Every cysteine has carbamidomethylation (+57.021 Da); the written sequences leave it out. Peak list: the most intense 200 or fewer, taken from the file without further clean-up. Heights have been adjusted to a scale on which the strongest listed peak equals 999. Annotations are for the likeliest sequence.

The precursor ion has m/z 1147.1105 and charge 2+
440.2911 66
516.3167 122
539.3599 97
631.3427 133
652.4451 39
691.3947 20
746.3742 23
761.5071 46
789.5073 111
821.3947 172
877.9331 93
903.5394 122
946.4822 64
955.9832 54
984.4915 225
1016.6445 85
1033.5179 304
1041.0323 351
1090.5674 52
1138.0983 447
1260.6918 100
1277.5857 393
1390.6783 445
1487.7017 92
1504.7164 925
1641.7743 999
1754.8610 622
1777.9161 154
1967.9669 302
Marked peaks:
440.2911: b5
516.3167: y4
539.3599: b6
631.3427: y5
652.4451: b7
746.3742: y6
761.5071: a8
789.5073: b8
821.3947: y14²⁺
877.9331: y15²⁺
903.5394: b9
946.4822: y8
955.9832: y17²⁺
984.4915: y18²⁺
1016.6445: b10
1033.5179: y9
1041.0323: y19²⁺
1090.5674: y20²⁺
1138.0983: parent-H2O²⁺
1260.6918: b12
1277.5857: y11
1390.6783: y12
1487.7017: y13-NH3
1504.7164: y13
1641.7743: y14
1754.8610: y15
1777.9161: b17
1967.9669: y18
First choice: LVIGGVLHNIEDSSIDDEIVR - 0.99
Precursor error: +4.5 ppm | Cleavages seen: 15 of 20 | Precursor neutral mass: 2292.206 Da | Order taken from the database: E11-D12, S14-I15, E18-R21

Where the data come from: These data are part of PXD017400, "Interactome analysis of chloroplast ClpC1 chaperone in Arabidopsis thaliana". The sample was obtained from Arabidopsis thaliana. Recorded for this sample: material: rosette leaf, StrepTactin affinity eluate. Protein cleavage by trypsin. Recorded on Q Exactive.